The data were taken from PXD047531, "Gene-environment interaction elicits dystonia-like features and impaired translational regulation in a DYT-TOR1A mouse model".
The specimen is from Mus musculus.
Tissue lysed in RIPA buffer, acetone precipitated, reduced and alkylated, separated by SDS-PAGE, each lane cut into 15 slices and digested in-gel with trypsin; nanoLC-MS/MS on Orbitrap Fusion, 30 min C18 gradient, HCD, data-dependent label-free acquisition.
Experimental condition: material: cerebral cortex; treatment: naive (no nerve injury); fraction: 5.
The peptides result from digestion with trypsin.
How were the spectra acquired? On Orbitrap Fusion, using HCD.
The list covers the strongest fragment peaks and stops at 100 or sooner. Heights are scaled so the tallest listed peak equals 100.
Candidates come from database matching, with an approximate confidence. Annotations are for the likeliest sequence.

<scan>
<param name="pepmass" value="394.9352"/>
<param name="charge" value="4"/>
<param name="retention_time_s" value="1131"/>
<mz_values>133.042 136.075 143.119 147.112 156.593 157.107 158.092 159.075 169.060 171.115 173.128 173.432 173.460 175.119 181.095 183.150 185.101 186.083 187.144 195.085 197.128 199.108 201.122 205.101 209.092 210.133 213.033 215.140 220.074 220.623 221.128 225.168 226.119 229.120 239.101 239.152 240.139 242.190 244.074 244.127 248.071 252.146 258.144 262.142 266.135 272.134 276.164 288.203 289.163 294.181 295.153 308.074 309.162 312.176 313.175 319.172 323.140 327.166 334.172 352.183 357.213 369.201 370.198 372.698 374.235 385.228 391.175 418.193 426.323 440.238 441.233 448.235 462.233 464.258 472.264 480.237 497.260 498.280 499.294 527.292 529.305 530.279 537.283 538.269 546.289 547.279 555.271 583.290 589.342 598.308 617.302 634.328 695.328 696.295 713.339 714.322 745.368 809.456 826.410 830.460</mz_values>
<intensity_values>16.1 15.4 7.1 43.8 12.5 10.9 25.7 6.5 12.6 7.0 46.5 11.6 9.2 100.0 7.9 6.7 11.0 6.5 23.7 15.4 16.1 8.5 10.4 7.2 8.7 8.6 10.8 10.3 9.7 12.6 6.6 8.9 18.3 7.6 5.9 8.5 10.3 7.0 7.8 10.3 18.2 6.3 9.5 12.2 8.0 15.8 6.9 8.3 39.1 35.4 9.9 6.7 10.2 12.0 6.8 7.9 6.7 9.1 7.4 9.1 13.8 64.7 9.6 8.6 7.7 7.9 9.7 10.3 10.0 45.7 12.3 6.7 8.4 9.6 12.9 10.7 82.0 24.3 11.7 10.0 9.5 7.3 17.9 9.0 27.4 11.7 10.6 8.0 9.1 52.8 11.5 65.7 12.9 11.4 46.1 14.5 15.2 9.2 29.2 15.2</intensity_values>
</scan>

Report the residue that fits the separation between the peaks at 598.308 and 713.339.
Gap 115.031: aspartate (D), residue mass 115.027.

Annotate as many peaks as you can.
{"C(cam) immonium": 133.042, "y2 2+": 156.593, "y1-H2O": 157.107, "y1-NH3": 158.092, "a2": 173.128, "y1": 175.119, "y3 2+": 185.101, "b2": 201.122, "y4 2+": 220.623, "y2-NH3": 295.153, "y2": 312.176, "internal DKL": 357.213, "y3": 369.201, "y4": 440.238, "y5-NH3": 480.237, "y5": 497.260, "y6": 598.308, "y7-H2O": 695.328, "y7-NH3": 696.295, "y7": 713.339, "y8": 826.410}

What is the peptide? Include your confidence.
1. ISC[+57.0215]M[+15.9949]DKLDTGAGHR (0.99)

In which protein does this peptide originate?
2-aminoethanethiol dioxygenase (Ado, Q6PDY2), residues 118 to 131.

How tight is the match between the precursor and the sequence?
Compared with the calculated m/z (394.9356), the error amounts to -1.1 ppm.

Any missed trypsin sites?
1; cleavage was missed after K6.

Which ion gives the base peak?
The m/z 175.119 peak is y1, meaning the last residue (R), charge 1+.